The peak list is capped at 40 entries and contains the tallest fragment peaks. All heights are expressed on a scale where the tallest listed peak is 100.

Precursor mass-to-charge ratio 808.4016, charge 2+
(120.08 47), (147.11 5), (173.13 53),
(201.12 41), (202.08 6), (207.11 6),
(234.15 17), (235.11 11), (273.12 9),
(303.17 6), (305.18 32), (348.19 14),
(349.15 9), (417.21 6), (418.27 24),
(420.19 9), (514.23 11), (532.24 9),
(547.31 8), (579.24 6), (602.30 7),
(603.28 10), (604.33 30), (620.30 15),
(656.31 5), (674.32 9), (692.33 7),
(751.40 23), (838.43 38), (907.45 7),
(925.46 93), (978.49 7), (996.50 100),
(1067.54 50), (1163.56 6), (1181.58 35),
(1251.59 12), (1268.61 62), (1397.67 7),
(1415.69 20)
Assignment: SLFSNAASSFGEIASK
Reliability: 0.99
Bonds covered: 14 of 15
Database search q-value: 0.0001
Protein match: E3 SUMO-protein ligase RanBP2-like (LOC113492734, A0A7E5VD10)
Residues: 2444-2459
Precursor neutral mass: 1614.789 Da
Order taken from the database: S1-L2
Labelled peaks:
(120.08 47) (Imm-F), (147.11 5) (y1), (173.13 53) (a2),
(201.12 41) (b2), (202.08 6) (int SN), (207.11 6) (int FS-CO),
(234.15 17) (y2), (235.11 11) (int FS), (273.12 9) (int SNA),
(303.17 6) (n/a), (305.18 32) (y3), (348.19 14) (b3),
(349.15 9) (int FSN), (417.21 6) (b4-H2O), (418.27 24) (y4),
(420.19 9) (int FSNA), (514.23 11) (n/a), (532.24 9) (b5-NH3),
(547.31 8) (y5), (579.24 6) (n/a), (602.30 7) (b6-H2O),
(603.28 10) (b6-NH3), (604.33 30) (y6), (620.30 15) (b6),
(656.31 5) (n/a), (674.32 9) (b7-NH3), (692.33 7) (n/a),
(751.40 23) (y7), (838.43 38) (y8), (907.45 7) (y9-H2O),
(925.46 93) (y9), (978.49 7) (y10-H2O), (996.50 100) (y10),
(1067.54 50) (y11), (1163.56 6) (n/a), (1181.58 35) (y12),
(1251.59 12) (y13-NH3), (1268.61 62) (y13), (1397.67 7) (y14-H2O),
(1415.69 20) (y14)

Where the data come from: Species in the dataset: Spodoptera frugiperda and Trichoplusia ni. Recorded for this sample: strain: High Five; material: cells; extract: tryptic peptides, high pH reversed-phase prefractionated; method: MaxQuant Andromeda peak list, HCD FTMS. Peptides were generated by digestion with trypsin. Processing: isotope clusters collapsed and converted to charge 1; other peaks left as measured.